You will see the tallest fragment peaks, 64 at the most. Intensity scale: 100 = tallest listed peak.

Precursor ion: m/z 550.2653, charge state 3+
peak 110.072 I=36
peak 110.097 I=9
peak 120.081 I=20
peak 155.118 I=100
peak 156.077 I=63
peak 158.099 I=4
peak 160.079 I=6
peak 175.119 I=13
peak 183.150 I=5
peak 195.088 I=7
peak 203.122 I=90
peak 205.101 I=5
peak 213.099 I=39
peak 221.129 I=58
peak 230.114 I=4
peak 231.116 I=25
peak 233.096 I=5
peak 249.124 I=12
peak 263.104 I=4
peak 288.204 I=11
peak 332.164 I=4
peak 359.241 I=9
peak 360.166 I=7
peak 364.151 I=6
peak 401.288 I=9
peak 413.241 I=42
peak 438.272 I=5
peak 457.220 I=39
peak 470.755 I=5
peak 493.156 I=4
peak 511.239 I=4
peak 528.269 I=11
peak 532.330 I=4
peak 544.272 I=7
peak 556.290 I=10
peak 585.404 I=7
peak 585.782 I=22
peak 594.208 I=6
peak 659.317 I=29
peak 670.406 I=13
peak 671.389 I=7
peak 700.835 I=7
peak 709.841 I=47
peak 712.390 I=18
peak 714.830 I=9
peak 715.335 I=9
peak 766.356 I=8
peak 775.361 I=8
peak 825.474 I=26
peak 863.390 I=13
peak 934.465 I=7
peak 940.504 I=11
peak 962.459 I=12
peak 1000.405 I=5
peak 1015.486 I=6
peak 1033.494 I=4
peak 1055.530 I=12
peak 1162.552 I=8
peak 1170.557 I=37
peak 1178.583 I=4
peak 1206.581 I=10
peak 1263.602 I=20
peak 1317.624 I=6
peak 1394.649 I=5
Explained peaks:
156.08 → y1+ +H
213.10 → y2+ +G
360.17 → y3+ +F
457.22 → y4+ +P
556.29 → y5+ +V
712.39 → y6+ +R
825.47 → y7+ +I
413.24 → y7++
940.50 → y8+ +D
470.76 → y8++
1055.53 → y9+ +D
528.27 → y9++
1170.56 → y10+ +D
585.78 → y10++
1317.62 → y11+ +F
659.32 → y11++
709.84 → y12++ +T
775.36 → y13++ +M
231.12 → b2+ +VM
332.16 → b3+ +T
195.09 → y2-H2O+
700.84 → y12-H2O++
766.36 → y13-H2O++
203.12 → a2+
205.10 → internal MT-CO
221.13 → internal TF-CO
233.10 → internal MT
249.12 → internal TF
263.10 → internal FD
364.15 → internal TFD
493.16 → internal FDDD
110.07 → H immonium
120.08 → F immonium
Candidate: VMTFDDDIRVPFGH, probability 99%
Formula: C74H109N19O22S
Intensity explained: 68%
Protein's organism: Homo sapiens
Order taken from the database: none

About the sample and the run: Species: Homo sapiens. MS2 fragmentation method: HCD.